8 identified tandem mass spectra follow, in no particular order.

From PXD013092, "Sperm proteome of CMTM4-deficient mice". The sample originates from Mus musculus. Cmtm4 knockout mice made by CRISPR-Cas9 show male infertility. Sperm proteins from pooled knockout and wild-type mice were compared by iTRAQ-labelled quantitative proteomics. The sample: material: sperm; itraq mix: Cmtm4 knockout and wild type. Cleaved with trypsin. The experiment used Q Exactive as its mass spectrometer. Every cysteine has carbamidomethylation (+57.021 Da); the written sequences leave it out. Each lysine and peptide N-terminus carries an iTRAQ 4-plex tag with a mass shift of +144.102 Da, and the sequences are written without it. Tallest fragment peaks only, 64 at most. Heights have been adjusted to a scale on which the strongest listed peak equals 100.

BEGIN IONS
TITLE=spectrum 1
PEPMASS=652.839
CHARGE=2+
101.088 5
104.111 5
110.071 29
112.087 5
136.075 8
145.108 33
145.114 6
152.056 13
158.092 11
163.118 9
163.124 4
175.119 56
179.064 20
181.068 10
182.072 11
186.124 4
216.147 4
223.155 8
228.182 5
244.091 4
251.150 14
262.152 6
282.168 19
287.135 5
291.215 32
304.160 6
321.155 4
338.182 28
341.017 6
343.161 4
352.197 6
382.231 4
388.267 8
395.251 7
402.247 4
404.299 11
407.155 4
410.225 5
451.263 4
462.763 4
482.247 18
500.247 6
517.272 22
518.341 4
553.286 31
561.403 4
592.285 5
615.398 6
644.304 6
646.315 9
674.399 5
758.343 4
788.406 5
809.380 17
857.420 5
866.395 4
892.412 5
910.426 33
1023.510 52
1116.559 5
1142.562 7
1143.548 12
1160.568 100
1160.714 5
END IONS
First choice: HLTYENVER (firm, 99%)
Matched intensity: 42%
Peaks accounted for: 175.119 (y1) | 304.160 (y2) | 517.272 (y4) | 646.315 (y5) | 809.380 (y6) | 910.426 (y7) | 1023.510 (y8) | 282.168 (b1) | 395.251 (b2) | 788.406 (b5) | 158.092 (y1-NH3) | 287.135 (y2-NH3) | 500.247 (y4-NH3) | 892.412 (y7-H2O) | 343.161 (int(ENV)) | 407.155 (int(YEN)) | 110.071 (imm H) | 112.087 (imm R-NH3) | 136.075 (imm Y) | 145.108 (whole tag)

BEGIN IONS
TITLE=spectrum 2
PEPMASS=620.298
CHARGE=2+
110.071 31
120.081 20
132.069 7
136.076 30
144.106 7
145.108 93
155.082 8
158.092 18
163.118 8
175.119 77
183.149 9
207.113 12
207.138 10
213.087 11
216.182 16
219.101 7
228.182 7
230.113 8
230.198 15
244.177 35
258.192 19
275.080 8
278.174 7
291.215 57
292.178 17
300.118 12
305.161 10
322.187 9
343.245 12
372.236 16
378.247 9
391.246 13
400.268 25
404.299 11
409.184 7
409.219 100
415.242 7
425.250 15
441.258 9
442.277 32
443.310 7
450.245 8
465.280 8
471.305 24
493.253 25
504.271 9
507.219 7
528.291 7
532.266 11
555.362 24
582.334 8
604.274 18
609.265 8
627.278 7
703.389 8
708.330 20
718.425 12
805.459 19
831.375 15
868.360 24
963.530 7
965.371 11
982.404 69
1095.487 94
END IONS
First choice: LNCSPDSFR (firm, 99%)
Matched intensity: 45%
Peaks accounted for: 175.119 (y1) | 322.187 (y2) | 409.219 (y3) | 708.330 (y6) | 868.360 (y7) | 982.404 (y8) | 258.192 (b1) | 372.236 (b2) | 532.266 (b3) | 831.375 (b6) | 158.092 (y1-NH3) | 305.161 (y2-NH3) | 507.219 (y4-NH3) | 604.274 (y5-NH3) | 965.371 (y8-NH3) | 230.198 (a1) | 504.271 (a3) | 300.118 (int(SPD)) | 120.081 (imm F) | 145.108 (whole tag)

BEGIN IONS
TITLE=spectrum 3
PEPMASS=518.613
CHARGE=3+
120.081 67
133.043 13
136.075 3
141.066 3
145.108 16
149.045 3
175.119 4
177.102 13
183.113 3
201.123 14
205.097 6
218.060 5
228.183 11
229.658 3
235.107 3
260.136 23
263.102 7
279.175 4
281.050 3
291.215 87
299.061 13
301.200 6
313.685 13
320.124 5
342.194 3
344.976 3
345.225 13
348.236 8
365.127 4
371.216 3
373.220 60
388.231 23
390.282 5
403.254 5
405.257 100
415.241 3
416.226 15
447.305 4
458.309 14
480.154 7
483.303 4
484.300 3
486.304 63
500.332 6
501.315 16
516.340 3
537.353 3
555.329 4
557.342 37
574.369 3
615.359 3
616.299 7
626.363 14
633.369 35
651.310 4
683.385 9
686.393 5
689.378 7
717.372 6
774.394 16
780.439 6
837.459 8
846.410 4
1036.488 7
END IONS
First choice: DIIACGFDINK (firm, 99%)
Matched intensity: 78%
Peaks accounted for: 291.215 (y1) | 405.257 (y2) | 633.369 (y4) | 780.439 (y5) | 837.459 (y6) | 260.136 (b1) | 373.220 (b2) | 486.304 (b3) | 557.342 (b4) | 717.372 (b5) | 774.394 (b6) | 1036.488 (b8) | 388.231 (y2-NH3) | 500.332 (y3-H2O) | 501.315 (y3-NH3) | 615.359 (y4-H2O) | 345.225 (a2) | 458.309 (a3) | 689.378 (a5) | 177.102 (int(GF-CO)) | 205.097 (int(GF)) | 218.060 (int(CG)) | 235.107 (int(FD-CO)) | 263.102 (int(FD)) | 320.124 (int(GFD)) | 365.127 (int(CGF)) | 480.154 (int(CGFD)) | 120.081 (imm F) | 133.043 (imm C(cam)) | 145.108 (whole tag)

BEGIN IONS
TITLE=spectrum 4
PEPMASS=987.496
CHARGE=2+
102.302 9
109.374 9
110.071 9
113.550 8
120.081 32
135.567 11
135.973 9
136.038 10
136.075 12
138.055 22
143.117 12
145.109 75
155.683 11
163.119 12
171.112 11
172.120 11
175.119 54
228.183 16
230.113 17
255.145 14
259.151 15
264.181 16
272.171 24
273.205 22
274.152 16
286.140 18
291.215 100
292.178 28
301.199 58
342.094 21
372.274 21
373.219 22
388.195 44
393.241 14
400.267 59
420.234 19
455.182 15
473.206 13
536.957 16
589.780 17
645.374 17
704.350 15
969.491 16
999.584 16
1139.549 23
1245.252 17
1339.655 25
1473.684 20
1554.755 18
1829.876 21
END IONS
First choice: FQSQSLSSNPSFFTPR (good, 90%)
Matched intensity: 33%
Peaks accounted for: 175.119 (y1) | 272.171 (y2) | 373.219 (y3) | 1139.549 (y10) | 1339.655 (y12) | 1554.755 (y14) | 292.178 (b1) | 420.234 (b2) | 255.145 (y2-NH3) | 704.350 (b5-H2O) | 264.181 (a1) | 120.081 (imm F) | 145.109 (whole tag)

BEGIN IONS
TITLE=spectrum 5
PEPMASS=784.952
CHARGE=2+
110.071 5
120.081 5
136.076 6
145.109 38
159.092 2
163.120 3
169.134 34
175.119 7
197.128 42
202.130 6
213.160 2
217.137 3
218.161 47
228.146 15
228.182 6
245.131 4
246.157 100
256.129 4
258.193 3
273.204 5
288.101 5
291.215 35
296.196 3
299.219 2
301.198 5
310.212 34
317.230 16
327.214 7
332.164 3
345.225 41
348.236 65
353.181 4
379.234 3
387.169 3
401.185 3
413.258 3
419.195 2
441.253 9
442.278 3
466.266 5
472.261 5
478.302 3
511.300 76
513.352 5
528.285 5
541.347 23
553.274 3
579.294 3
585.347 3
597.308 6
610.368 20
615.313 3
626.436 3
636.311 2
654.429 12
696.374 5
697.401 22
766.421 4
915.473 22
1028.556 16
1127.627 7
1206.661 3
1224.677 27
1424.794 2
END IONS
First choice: TVPVLMSSVYGK (firm, 99%)
Matched intensity: 86%
Peaks accounted for: 291.215 (y1) | 348.236 (y2) | 511.300 (y3) | 610.368 (y4) | 697.401 (y5) | 915.473 (y7) | 1028.556 (y8) | 1127.627 (y9) | 1224.677 (y10) | 246.157 (b1) | 345.225 (b2) | 442.278 (b3) | 541.347 (b4) | 654.429 (b5) | 273.204 (y1-H2O) | 766.421 (y6-H2O) | 1206.661 (y10-H2O) | 327.214 (b2-H2O) | 218.161 (a1) | 317.230 (a2) | 513.352 (a4) | 626.436 (a5) | 169.134 (int(VP-CO)) | 197.128 (int(VP)) | 213.160 (int(VL)) | 217.137 (int(LM-CO)) | 245.131 (int(LM)) | 296.196 (int(VPV)) | 310.212 (int(PVL)) | 332.164 (int(LMS)) | 419.195 (int(LMSS)) | 441.253 (int(PVLM)) | 528.285 (int(PVLMS)) | 615.313 (int(PVLMSS)) | 136.076 (imm Y) | 145.109 (whole tag)

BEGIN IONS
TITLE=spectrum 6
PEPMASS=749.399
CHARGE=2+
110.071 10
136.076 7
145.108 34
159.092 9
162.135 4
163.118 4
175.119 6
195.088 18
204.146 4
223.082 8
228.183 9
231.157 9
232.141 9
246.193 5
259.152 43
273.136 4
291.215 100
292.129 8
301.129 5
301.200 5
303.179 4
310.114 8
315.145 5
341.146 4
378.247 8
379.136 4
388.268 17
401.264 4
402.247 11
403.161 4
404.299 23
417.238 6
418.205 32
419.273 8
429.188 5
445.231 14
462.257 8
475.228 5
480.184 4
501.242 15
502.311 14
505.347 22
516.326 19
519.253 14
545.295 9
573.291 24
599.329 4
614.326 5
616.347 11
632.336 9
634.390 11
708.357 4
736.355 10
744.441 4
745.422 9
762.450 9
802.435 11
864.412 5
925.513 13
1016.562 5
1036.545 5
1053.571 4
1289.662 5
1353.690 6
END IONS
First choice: NWQYQETIK (firm, 99%)
Matched intensity: 54%
Peaks accounted for: 291.215 (y1) | 404.299 (y2) | 505.347 (y3) | 634.390 (y4) | 762.450 (y5) | 925.513 (y6) | 1053.571 (y7) | 259.152 (b1) | 445.231 (b2) | 573.291 (b3) | 736.355 (b4) | 864.412 (b5) | 744.441 (y5-H2O) | 745.422 (y5-NH3) | 1036.545 (y7-NH3) | 231.157 (a1) | 417.238 (a2) | 545.295 (a3) | 708.357 (a4) | 292.129 (int(QY)) | 315.145 (int(WQ)) | 136.076 (imm Y) | 159.092 (imm W) | 145.108 (whole tag)

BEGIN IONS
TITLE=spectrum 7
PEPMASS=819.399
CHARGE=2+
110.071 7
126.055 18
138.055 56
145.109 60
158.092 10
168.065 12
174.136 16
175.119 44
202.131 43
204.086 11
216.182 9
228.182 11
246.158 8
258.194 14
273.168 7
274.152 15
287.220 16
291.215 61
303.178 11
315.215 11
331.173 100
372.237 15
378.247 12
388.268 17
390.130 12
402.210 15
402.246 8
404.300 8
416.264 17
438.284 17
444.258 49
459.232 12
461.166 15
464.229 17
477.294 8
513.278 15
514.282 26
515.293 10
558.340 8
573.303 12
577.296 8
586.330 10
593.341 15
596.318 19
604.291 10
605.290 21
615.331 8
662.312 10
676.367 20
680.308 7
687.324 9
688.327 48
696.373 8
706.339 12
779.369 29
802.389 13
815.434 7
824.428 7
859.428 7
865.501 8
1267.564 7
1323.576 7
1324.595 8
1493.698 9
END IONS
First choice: GIGPSSTDVSEMGTR (firm, 99%)
Matched intensity: 25%
Peaks accounted for: 175.119 (y1) | 464.229 (y4) | 680.308 (y6) | 779.369 (y7) | 1323.576 (y13) | 202.131 (b1) | 315.215 (b2) | 372.237 (b3) | 859.428 (b8) | 158.092 (y1-NH3) | 174.136 (a1) | 287.220 (a2) | 145.109 (whole tag)

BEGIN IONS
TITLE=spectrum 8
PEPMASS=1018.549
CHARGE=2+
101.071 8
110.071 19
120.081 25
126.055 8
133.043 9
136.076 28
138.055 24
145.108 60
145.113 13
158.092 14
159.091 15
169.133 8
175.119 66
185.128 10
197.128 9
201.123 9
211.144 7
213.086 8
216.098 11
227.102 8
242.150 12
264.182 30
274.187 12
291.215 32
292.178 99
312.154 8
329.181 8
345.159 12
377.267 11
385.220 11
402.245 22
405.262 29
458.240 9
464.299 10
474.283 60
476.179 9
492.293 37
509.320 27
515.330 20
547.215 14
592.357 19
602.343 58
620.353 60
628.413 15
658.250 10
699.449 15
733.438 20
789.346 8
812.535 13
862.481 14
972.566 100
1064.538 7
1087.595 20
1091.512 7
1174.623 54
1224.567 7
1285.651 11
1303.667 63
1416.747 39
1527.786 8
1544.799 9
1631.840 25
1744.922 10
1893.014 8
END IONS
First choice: FLSQIESDCLALLQVR (firm, 99%)
Matched intensity: 82%
Peaks accounted for: 175.119 (y1) | 274.187 (y2) | 402.245 (y3) | 515.330 (y4) | 628.413 (y5) | 699.449 (y6) | 812.535 (y7) | 972.566 (y8) | 1087.595 (y9) | 1174.623 (y10) | 1303.667 (y11) | 1416.747 (y12) | 1544.799 (y13) | 1631.840 (y14) | 1744.922 (y15) | 292.178 (b1) | 405.262 (b2) | 492.293 (b3) | 620.353 (b4) | 733.438 (b5) | 862.481 (b6) | 1064.538 (b8) | 1224.567 (b9) | 158.092 (y1-NH3) | 385.220 (y3-NH3) | 1285.651 (y11-H2O) | 1527.786 (y13-NH3) | 474.283 (b3-H2O) | 602.343 (b4-H2O) | 264.182 (a1) | 377.267 (a2) | 464.299 (a3) | 592.357 (a4) | 185.128 (int(LA)) | 201.123 (int(LS)) | 216.098 (int(SQ)) | 242.150 (int(QI)) | 329.181 (int(LSQ)) | 345.159 (int(CLA)) | 458.240 (int(CLAL)) | 476.179 (int(SDCL)) | 101.071 (imm Q) | 120.081 (imm F) | 133.043 (imm C(cam)) | 145.108 (whole tag)